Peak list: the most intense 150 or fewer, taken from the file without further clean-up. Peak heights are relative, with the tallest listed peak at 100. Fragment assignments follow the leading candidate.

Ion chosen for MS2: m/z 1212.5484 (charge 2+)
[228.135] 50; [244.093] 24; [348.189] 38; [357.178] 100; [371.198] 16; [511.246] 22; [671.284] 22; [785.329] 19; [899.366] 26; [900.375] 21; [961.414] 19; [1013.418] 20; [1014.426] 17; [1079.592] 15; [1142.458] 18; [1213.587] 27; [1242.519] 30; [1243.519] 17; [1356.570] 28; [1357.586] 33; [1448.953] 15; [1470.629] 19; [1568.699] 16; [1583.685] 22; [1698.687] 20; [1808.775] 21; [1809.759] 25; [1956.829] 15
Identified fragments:
228.135: b2
244.093: internal NE
348.189: y3
357.178: b3
511.246: y4
671.284: y5
785.329: y6
899.366: y7
900.375: y7 isotope
1013.418: y8
1014.426: y8 isotope
1242.519: y10
1243.519: y10 isotope
1356.570: y11
1583.685: y13
1808.775: y15-NH3
Match: INEIEQNNLNTQNNNC[Carbamidomethyl]YSNK 0.99
Mods: carbamidomethylation on C16
Theoretical neutral mass: 2423.0772 Da
Error: +2.1 ppm

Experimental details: Conditions of this sample: organism: Plasmodium falciparum; strain: NF54; extract: streptavidin pull-down of biotinylated proteins; method: nanoLC-MS/MS Orbitrap Exploris 480 DDA positive mode. Protein cleavage by trypsin. Precursors were fragmented using HCD.